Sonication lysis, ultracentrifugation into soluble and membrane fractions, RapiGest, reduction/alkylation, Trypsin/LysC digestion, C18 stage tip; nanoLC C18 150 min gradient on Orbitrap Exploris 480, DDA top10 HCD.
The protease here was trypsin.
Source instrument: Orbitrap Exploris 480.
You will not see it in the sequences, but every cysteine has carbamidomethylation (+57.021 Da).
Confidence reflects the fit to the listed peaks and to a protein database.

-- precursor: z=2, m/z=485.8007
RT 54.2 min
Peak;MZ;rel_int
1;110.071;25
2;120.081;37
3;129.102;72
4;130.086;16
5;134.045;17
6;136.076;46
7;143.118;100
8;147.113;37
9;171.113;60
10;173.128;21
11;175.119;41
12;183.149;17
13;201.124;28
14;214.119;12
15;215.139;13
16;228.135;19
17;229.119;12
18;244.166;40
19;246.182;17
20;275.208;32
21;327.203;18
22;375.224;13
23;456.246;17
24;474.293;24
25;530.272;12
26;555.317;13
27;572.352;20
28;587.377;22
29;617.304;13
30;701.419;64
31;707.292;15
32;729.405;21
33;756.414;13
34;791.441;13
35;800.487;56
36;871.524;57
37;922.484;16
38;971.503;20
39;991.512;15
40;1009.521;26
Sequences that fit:
1) VAVNIVEVK [99%]
Calculated mass: 969.5859 Da; Mass error: +1.0 ppm; Intensity explained: 57%; Bonds covered: 8 of 8; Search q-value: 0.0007; Measured neutral mass: 969.587 Da
Fragment ions:
mz,ion
129.102,y(1)-H2O
130.086,y(1)-NH3
143.118,a(2)
147.113,y(1)
171.113,b(2)
201.124,internal VE-CO
214.119,internal VN
228.135,internal NI
229.119,internal VE
246.182,y(2)
327.203,internal VNI
375.224,y(3)
456.246,internal NIVE
474.293,y(4)
587.377,y(5)
701.419,y(6)
800.487,y(7)
871.524,y(8)